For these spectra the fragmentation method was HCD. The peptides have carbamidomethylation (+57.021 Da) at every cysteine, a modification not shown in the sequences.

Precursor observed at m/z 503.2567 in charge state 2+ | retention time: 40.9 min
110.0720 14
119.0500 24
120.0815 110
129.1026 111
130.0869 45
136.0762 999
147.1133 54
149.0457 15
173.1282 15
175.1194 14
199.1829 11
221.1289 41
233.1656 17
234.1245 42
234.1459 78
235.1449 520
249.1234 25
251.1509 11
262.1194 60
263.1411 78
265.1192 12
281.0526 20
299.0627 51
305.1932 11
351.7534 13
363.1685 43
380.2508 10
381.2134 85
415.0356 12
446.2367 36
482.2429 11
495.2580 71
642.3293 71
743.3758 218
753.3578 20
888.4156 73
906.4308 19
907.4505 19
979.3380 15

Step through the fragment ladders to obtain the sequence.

The precursor ion at m/z 503.2567 carries charge 2+, so its neutral mass is 1004.499 Da.

For the y series, read from the C-terminus and start from water plus a proton (19.018):
y1 147.1133: +128.0955 = K
y2 234.1459: +87.0326 = S
y3 381.2134: +147.0675 = F
y4 495.2580: +114.0446 = N
y5 642.3293: +147.0713 = F
y6 743.3758: +101.0465 = T
y7 906.4308: +163.0550 = Y
Difference between MH+ and the last y ion: 99.08 = V

The matched peptide reads VYTFNFSK and has a calculated mass of 1004.497 Da.

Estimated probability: 0.99
Ion assignments: 120.0815 (immonium F), 129.1026 (y1-H2O), 130.0869 (y1-NH3), 136.0762 (immonium Y), 147.1133 (y1), 221.1289 (int(TF-CO)), 234.1245 (int(FN-CO)), 234.1459 (y2), 235.1449 (a2), 249.1234 (int(TF)), 262.1194 (int(FN)), 263.1411 (b2), 265.1192 (int(YT)), 363.1685 (int(TFN)), 381.2134 (y3), 495.2580 (y4), 642.3293 (y5), 743.3758 (y6), 906.4308 (y7)